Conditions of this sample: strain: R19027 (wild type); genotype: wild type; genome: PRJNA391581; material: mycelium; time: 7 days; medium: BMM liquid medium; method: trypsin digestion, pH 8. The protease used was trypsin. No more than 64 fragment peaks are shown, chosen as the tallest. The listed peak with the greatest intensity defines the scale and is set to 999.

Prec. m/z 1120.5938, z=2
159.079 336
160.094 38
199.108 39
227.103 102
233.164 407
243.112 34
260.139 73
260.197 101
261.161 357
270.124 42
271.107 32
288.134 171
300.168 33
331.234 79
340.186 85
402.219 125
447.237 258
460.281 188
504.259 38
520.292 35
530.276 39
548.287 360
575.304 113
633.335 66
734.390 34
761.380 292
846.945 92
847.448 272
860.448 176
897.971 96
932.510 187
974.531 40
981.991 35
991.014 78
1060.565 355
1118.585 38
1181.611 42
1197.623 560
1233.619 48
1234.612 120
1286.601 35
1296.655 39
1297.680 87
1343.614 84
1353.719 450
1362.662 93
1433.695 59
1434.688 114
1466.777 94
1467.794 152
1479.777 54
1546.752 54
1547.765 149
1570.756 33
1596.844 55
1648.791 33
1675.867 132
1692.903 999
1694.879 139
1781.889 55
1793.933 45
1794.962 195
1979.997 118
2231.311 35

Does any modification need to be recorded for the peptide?
The answer is no.

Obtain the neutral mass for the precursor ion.
In daltons, 2239.173, from (m/z − 1.00728) × 2.

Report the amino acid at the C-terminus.
Lysine (K).

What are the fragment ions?
1692.903 is y15, 1197.623 is y10, 1353.719 is y12, 233.164 is a2, 548.287 is b4, 261.161 is b2, 1060.565 is y9, 761.380 is y6, 447.237 is b3, 460.281 is y4, 860.448 is y7, 288.134 is internal WT, 1675.867 is y15-NH3, 1979.997 is y17, 575.304 is y5, 227.103 is internal PE, 260.197 is y2, 1466.777 is y13, 846.945 is y15^2, 340.186 is internal PEL, 331.234 is y3, 991.014 is b17^2, 260.139 is internal WT-CO, 633.335 is internal PELGVH, 1479.777 is b13, 1793.933 is y16, 270.124 is internal WT-H2O, 530.276 is b4-H2O, 199.108 is internal TP, 520.292 is a4, 981.991 is b17-H2O^2, 300.168 is internal IW

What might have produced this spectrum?
FIWTPELGVHSLVWDEALK
Posterior probability: 99%
Other possibilities: none

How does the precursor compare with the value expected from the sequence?
The calculated m/z is 1120.5911, so the error is +2.4 ppm.

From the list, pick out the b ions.
b2, b3, b4, b13 and b17.

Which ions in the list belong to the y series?
y2, y3, y4, y5, y6, y7, y9, y10, y12, y13, y15, y16 and y17.